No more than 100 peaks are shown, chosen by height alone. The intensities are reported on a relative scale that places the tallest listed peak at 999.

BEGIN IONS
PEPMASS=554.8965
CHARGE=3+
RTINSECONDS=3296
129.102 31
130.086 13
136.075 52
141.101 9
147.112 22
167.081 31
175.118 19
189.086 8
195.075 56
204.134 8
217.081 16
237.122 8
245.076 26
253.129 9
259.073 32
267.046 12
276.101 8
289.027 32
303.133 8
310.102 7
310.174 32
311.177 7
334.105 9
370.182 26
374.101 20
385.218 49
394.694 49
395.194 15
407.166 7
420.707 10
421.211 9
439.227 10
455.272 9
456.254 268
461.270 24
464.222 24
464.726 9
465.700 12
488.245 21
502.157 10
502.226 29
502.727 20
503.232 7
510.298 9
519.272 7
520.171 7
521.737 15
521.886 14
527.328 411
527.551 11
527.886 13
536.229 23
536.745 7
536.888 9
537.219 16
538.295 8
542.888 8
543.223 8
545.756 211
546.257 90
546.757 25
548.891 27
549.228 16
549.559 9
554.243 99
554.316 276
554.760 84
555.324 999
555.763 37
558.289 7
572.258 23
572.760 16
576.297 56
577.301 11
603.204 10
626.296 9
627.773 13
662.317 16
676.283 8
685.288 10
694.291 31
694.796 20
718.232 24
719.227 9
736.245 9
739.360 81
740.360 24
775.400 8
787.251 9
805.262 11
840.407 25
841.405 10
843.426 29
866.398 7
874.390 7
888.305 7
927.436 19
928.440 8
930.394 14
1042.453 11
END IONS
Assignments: y1 147.11, y3 461.27, y4 576.30, y5 739.36, y5²⁺ 370.18, y6 840.41, y6²⁺ 420.71, y7 927.44, y7²⁺ 464.22, y8²⁺ 521.74, y9²⁺ 572.26, y11²⁺ 694.29, b2 276.10, b4 520.17, b6 736.25, y1-H2O 129.10, y1-NH3 130.09, y4-H2O 558.29, y10-H2O²⁺ 627.77, y11-H2O²⁺ 685.29, b2-NH3 259.07, b3-NH3 374.10, b4-H2O 502.16, b5-H2O 603.20, b6-H2O 718.23, b7-H2O 805.26, prec-H2O³⁺ 548.89, Imm-Y 136.08, y6²⁺ isotope 421.21, y7²⁺ isotope 464.73, prec-H2O³⁺ isotope 549.23, prec-H2O³⁺ 2nd isotope 549.56, y9²⁺ isotope 572.76, y4 isotope 577.30, y11²⁺ isotope 694.80, y5 isotope 740.36, y6 isotope 841.41, y7 isotope 928.44
Candidates, best first:
1) QM[Oxidation]DETDSTYDK[Carbamidomethyl]EK - 0.75
Precursor neutral mass: 1661.668 Da

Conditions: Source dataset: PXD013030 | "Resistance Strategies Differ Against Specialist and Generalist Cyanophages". Sample details: organism: Synechococcus; treatment: cyanophage infection. Proteins were digested with trypsin. The measurements used Q Exactive as the mass spectrometer and HCD for fragmentation.